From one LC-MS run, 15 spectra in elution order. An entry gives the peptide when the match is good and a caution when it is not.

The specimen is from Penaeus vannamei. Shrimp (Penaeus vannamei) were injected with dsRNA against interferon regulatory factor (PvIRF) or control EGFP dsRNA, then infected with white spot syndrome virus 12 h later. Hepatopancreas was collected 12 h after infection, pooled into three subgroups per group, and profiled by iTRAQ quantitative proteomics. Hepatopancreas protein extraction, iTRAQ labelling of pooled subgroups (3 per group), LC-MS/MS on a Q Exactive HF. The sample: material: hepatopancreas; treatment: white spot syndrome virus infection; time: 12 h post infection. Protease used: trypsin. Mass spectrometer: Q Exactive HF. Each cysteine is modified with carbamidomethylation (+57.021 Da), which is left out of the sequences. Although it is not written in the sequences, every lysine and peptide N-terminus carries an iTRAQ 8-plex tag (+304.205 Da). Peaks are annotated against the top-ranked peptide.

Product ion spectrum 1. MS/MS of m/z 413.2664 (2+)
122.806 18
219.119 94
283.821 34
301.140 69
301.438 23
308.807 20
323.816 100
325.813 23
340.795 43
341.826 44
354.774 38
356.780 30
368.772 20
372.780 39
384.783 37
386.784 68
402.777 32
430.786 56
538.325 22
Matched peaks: no assignments
Shortlist: unassigned
Neutral mass: 824.518 Da

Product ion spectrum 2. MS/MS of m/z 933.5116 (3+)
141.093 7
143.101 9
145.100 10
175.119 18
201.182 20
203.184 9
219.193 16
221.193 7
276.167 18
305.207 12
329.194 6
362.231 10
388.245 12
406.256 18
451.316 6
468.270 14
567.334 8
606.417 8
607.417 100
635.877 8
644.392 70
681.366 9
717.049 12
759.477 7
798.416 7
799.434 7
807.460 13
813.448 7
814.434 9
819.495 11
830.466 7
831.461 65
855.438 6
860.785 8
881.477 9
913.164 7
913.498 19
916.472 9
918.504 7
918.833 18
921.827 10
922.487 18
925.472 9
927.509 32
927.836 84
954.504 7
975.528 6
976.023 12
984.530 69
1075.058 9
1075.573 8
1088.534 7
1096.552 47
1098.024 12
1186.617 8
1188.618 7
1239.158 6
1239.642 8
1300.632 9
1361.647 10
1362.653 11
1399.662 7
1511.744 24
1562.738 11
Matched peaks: 175.119: y1 +R; 607.417: y2 +K; 819.495: y4 +PD; 644.392: y8(2+); 807.460: y11(2+) +NPD; 984.530: y14(2+) +PQE; 406.256: b1 +T; 831.461: b5; 1511.744: b11; 1096.552: b17(2+); 635.877: y8-17(2+); 975.528: y14-18(2+); 976.023: y14-17(2+); 1188.618: y18-17(2+); 813.448: b5-18; 814.434: b5-17; 927.509: precursor-18(3+); 927.836: precursor-17(3+); 681.366: int(PDNVVR)
Shortlist:
#1 TPGRDPQENPDNVVRPDKR 90%
Protein match: Rab10 (C7M84_015196, A0A3R7M456)
Neutral mass: 2797.513 Da

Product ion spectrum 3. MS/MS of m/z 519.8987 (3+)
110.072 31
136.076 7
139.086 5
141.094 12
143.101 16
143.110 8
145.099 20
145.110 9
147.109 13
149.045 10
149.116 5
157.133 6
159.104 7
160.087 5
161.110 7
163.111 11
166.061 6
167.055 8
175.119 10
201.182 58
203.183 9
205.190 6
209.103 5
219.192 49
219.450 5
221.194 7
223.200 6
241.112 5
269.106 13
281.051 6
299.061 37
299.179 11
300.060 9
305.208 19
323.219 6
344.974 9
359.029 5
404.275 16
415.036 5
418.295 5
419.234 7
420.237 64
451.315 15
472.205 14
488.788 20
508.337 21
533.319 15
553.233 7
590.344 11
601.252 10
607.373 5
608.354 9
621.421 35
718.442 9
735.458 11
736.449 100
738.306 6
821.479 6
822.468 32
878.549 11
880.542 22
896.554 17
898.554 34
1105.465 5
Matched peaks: no assignments
Shortlist: no reliable match
Neutral mass: 1556.674 Da

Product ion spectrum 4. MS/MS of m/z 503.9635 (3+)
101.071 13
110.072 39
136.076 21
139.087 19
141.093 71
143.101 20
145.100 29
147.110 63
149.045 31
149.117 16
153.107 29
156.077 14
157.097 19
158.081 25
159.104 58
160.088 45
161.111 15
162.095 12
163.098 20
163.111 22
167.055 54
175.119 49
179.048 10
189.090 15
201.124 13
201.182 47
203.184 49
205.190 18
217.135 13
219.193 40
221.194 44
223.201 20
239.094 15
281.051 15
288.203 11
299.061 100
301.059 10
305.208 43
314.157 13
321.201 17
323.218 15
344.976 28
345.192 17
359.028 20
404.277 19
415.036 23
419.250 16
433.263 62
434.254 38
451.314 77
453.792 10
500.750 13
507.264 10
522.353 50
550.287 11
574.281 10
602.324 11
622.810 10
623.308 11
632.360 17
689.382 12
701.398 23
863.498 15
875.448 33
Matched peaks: 451.314: y1 +K; 522.353: y2 +A; 433.263: b1 +Q; 689.382: b3 +QQ; 875.448: b5 +AD; 101.071: imm Q; 305.208: whole tag
Shortlist:
#1 QQQADLAK 75%
#2 something else 25%
Neutral mass: 1508.869 Da

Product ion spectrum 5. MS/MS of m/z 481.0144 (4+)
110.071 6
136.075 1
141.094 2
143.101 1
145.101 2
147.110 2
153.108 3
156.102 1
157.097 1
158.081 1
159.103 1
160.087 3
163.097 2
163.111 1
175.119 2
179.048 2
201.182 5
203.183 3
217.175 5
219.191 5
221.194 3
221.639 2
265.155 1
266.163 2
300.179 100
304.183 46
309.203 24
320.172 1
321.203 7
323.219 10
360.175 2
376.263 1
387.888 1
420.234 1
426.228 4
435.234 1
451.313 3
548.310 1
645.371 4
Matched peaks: 175.119: y1 +R; 435.234: y3 +YP; 548.310: y4 +L; 645.371: y5 +P; 221.639: b1(2+) +H; 387.888: b5(3+); 426.228: b6(3+) +D; 110.071: imm H; 136.075: imm Y
Shortlist:
#1 HGKDDDPLYPR 65%
#2 something else 35%
Neutral mass: 1920.028 Da

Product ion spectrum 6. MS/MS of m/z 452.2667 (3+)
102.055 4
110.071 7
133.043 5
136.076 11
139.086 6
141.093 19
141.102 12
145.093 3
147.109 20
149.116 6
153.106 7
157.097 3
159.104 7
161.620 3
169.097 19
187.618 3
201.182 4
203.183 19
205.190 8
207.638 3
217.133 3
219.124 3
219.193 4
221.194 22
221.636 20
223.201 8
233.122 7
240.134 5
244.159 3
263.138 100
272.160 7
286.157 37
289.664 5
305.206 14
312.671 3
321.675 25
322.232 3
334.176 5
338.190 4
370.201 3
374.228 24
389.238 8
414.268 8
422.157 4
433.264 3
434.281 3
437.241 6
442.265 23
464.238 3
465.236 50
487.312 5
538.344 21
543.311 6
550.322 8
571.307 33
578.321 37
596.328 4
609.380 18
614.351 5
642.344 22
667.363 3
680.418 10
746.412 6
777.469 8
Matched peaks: 680.418: y4; 777.469: y5 +P; 389.238: y5(2+); 465.236: b1 +C; 578.321: b2 +L; 437.241: a1; 550.322: a2; 133.043: imm C(cam)
Shortlist:
#1 CLPSAAK 25%
#2 something else 75%
Neutral mass: 1353.778 Da

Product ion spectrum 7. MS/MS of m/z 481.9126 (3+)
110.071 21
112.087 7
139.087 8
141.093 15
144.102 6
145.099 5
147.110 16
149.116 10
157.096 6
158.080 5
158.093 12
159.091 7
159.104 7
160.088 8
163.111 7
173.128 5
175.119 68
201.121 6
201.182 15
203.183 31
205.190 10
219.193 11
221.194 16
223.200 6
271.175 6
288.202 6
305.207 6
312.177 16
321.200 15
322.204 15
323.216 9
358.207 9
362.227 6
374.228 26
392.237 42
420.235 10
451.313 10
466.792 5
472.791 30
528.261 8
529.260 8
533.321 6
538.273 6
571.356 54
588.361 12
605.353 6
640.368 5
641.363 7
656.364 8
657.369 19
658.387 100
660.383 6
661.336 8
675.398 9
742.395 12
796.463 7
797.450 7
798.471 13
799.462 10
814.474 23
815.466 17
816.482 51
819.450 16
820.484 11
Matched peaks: no assignments
Shortlist: none found
Neutral mass: 1442.716 Da

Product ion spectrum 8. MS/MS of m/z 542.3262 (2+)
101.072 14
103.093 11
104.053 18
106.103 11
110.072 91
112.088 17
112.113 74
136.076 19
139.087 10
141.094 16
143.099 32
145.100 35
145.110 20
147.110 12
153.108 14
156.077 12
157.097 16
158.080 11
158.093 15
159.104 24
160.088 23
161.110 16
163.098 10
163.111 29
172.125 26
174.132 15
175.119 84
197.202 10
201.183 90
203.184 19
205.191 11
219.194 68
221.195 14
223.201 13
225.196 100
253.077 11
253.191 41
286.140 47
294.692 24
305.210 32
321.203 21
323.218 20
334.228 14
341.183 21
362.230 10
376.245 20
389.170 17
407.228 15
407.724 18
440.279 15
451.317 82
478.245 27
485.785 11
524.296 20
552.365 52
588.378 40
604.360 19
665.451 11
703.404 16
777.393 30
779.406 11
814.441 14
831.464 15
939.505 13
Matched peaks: no assignments
Shortlist: unidentified
Neutral mass: 1082.638 Da

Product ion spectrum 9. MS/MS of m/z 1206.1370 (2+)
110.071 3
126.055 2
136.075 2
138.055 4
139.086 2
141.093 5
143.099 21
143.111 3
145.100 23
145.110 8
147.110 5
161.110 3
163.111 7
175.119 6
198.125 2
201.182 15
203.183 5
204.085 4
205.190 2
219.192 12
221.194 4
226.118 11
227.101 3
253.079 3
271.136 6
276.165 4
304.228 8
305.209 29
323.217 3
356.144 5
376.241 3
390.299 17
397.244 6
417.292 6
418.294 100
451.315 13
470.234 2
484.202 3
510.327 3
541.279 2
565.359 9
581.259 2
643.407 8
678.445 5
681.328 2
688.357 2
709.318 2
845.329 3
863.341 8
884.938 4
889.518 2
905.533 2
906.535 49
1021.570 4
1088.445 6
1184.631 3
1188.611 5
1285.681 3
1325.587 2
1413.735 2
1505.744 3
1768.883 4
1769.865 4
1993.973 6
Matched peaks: 451.315: y1 +K; 565.359: y2 +N; 678.445: y3 +L; 906.535: y5 +PM; 1021.570: y6 +D; 1184.631: y7 +Y; 1285.681: y8 +T; 1413.735: y10 +GA; 1768.883: y13 +PEE; 884.938: y13(2+); 1993.973: y15 +PQ; 418.294: b1 +I; 643.407: b3 +PQ; 1505.744: b11; 889.518: y5-17; 390.299: a1; 198.125: int(PQ-28); 226.118: int(PQ); 227.101: int(PE); 356.144: int(PEE); 484.202: int(QPEE); 581.259: int(PQPEE); 136.075: imm Y
Shortlist:
#1 IPQPEEGATYDPMLNK 99%
Protein match: 10-formyltetrahydrofolate dehydrogenase (C7M84_014802, A0A3R7PD39)
Neutral mass: 2410.259 Da

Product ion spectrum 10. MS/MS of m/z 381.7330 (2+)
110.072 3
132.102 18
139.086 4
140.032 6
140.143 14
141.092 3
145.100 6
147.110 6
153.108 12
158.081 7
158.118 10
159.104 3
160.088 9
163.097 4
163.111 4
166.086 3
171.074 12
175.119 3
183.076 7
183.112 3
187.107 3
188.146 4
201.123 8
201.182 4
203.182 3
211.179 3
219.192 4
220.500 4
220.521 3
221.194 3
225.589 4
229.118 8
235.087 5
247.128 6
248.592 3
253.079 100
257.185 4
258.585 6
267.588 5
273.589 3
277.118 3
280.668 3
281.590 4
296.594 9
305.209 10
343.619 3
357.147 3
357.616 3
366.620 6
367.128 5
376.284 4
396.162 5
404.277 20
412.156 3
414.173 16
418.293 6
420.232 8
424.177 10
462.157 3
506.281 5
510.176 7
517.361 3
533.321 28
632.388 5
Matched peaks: no assignments
Shortlist: no peptide assigned
Neutral mass: 761.451 Da

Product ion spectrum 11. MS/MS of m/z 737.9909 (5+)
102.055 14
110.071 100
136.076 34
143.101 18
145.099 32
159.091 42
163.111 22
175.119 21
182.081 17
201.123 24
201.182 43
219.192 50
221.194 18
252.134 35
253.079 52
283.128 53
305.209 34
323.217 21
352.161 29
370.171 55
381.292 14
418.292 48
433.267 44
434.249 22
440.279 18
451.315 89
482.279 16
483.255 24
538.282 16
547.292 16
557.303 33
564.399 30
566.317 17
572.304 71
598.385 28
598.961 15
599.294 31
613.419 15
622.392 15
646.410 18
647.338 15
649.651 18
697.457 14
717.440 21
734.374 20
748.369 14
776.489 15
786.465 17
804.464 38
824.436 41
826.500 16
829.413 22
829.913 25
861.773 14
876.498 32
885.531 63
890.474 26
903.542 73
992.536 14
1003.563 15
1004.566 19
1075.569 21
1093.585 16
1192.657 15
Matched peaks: 451.315: y1 +K; 598.385: y2 +F; 697.457: y3 +V; 826.500: y4 +E; 482.279: y5(2+) +H; 566.317: y7(2+) +PA; 829.413: y18(3+); 861.773: y19(3+) +P; 418.292: b1 +L; 646.410: b3 +ID; 876.498: b5 +TE; 734.374: precursor-18(5+); 352.161: int(HVD); 102.055: imm E; 110.071: imm H; 159.091: imm W
Shortlist:
#1 LIDTEINPHVDRWEAEGQFPAHEVFK 90%
Protein match: Acyl-CoA dehydrogenase 6 (C7M84_023876, A0A3R7Q0P6)
Neutral mass: 3684.918 Da

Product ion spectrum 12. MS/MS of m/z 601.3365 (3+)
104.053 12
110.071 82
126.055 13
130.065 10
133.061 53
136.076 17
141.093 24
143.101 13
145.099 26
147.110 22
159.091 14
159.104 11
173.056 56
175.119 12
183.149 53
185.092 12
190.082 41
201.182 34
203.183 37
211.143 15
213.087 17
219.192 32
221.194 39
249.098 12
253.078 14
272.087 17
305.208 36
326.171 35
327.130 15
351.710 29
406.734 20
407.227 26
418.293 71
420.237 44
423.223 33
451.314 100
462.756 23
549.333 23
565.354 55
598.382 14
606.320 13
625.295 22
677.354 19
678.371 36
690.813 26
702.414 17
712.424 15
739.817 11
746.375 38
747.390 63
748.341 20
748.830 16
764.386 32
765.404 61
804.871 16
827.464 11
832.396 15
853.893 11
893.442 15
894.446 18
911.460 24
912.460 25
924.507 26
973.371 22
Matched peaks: 451.314: y1 +K; 598.382: y2 +F; 712.424: y3 +N; 827.464: y4 +D; 924.507: y5 +P; 462.756: y5(2+); 418.293: b1 +L; 549.333: b2 +M; 678.371: b3 +E; 765.404: b4 +S; 747.390: b4-18; 326.171: int(IPD); 327.130: int(PDN); 104.053: imm M; 305.208: whole tag
Shortlist:
#1 LMESIPDNFK 99%
Protein match: Protein transport protein Sec24C (C7M84_012912, A0A3R7SNY8)
Neutral mass: 1800.988 Da

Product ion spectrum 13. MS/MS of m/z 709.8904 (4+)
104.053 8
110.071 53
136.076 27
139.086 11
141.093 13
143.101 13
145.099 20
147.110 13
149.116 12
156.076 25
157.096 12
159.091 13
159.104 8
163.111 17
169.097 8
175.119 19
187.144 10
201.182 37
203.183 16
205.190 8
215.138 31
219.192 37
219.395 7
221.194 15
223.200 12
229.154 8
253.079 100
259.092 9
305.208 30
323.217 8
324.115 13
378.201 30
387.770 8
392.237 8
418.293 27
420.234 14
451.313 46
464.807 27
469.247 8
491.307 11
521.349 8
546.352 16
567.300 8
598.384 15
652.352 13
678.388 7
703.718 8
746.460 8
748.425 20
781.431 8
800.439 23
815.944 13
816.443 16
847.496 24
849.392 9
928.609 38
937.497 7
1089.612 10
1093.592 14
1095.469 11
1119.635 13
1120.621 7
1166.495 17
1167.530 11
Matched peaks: 175.119: y1 +R; 781.431: y7; 1119.635: y10 +PLQ; 815.944: y15(2+); 418.293: b1 +I; 746.460: b5; 1093.592: b8 +TMD; 104.053: imm M; 110.071: imm H; 816.443: y15(2+) isotope
Shortlist:
#1 IGTIGTMDIPATNQPLQHGLDAIR 30%
#2 something else 70%
Neutral mass: 2835.532 Da

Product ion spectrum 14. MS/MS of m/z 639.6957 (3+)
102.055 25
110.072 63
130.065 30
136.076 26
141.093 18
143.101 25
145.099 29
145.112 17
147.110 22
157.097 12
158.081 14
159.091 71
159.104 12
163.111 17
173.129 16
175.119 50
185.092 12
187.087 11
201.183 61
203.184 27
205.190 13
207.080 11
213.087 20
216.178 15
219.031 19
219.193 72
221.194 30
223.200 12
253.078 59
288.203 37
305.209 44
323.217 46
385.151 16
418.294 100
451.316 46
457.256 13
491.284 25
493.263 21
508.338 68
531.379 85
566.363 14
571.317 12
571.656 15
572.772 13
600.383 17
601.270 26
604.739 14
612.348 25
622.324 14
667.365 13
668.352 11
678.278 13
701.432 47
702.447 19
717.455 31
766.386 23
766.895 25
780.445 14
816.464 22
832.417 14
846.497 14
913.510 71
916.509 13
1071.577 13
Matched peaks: 175.119: y1 +R; 600.383: y6; 701.432: y7 +T; 816.464: y8 +D; 913.510: y9 +P; 457.256: y9(2+); 1071.577: y11 +SA; 418.294: b1 +I; 531.379: b2 +I; 717.455: b3 +W; 846.497: b4 +E; 102.055: imm E; 159.091: imm W
Shortlist:
#1 IIWESAPDTGLLAAR 99%
Protein match: Isochorismatase domain-containing protein 1 (C7M84_021126, A0A423SAB7)
Neutral mass: 1916.065 Da

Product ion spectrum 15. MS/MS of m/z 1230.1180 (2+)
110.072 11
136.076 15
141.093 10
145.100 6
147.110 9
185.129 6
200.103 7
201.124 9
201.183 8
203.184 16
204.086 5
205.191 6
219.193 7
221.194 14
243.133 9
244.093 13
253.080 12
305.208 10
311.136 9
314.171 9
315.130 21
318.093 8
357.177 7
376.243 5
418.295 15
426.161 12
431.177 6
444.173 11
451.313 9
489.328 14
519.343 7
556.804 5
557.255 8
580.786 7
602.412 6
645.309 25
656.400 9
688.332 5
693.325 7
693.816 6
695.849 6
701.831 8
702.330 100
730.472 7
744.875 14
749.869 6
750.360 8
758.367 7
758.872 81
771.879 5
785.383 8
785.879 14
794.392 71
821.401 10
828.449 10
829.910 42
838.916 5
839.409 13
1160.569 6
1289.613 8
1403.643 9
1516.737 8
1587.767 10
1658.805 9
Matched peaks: 418.295: b1 +L; 519.343: b2 +T; 656.400: b3 +H; 828.449: b5 +GD; 1160.569: b8 +CTA; 1289.613: b9 +E; 1403.643: b10 +N; 702.330: b10(2+); 1516.737: b11 +L; 758.872: b11(2+); 1587.767: b12 +A; 794.392: b12(2+); 1658.805: b13 +A; 829.910: b13(2+); 693.325: b10-18(2+); 693.816: b10-17(2+); 749.869: b11-18(2+); 750.360: b11-17(2+); 785.383: b12-18(2+); 785.879: b12-17(2+); 821.401: b13-17(2+); 185.129: int(LA); 200.103: int(AQ); 243.133: int(IE); 244.093: int(EN); 314.171: int(AIE); 315.130: int(AEN); 357.177: int(ENL); 444.173: int(EAQD); 110.072: imm H
Shortlist:
#1 LTHGDCTAENLAAIEAQDIL 90%
Neutral mass: 2458.221 Da